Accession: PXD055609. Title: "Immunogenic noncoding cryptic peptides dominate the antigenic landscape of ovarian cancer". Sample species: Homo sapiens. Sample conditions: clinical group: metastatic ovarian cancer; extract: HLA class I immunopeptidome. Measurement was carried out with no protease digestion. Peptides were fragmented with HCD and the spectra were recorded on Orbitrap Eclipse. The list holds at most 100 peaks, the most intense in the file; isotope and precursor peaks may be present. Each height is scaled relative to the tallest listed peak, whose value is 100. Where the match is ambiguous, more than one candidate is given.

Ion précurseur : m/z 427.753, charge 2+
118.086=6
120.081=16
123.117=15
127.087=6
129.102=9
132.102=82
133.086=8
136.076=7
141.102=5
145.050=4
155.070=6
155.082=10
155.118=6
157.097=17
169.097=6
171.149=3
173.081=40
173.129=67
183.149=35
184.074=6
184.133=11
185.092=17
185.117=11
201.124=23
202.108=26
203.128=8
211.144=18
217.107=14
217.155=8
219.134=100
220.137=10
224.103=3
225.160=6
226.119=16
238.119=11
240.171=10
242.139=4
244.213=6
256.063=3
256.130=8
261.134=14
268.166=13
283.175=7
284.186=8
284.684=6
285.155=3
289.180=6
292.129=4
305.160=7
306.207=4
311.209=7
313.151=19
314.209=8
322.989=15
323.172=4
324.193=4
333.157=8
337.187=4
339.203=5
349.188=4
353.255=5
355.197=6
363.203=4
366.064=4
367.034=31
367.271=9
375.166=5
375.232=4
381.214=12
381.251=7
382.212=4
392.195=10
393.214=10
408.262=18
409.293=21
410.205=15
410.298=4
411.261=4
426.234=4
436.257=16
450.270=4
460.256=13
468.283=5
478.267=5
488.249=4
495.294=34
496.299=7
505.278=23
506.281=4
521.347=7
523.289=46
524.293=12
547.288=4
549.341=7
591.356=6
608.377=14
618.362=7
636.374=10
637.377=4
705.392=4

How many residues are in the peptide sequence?
A total of 9 residues.

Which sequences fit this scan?
  SPAGPILSI, probability 99%

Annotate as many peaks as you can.
132.10 = y1, 219.13 = y2, 185.09 = b2, 256.13 = b3, 313.15 = b4, 410.21 = b5, 523.29 = b6, 636.37 = b7, 201.12 = y2-H2O, 314.21 = y3-H2O, 238.12 = b3-H2O, 392.20 = b5-H2O, 505.28 = b6-H2O, 618.36 = b7-H2O, 705.39 = b8-H2O, 157.10 = a2, 285.16 = a4, 382.21 = a5, 495.29 = a6, 608.38 = a7, 226.12 = internal PAG, 268.17 = internal GPI, 323.17 = internal PAGP, 339.20 = internal AGPI, 381.25 = internal GPIL, 411.26 = internal PILS, 436.26 = internal PAGPI, 549.34 = internal PAGPIL, 220.14 = y2 iso1, 496.30 = a6 iso1, 506.28 = b6-H2O iso1, 524.29 = b6 iso1, 637.38 = b7 iso1

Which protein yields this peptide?
Polyadenylate-binding protein 1 (PABPC1, P11940), residues 32 to 40 (shared; other genes: 3).

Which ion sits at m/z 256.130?
You are looking at b3 at m/z 256.130, which corresponds to the first 3 residues (SPA), charge 1+.

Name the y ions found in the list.
y1 and y2.

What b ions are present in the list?
b2, b3, b4, b5, b6 and b7.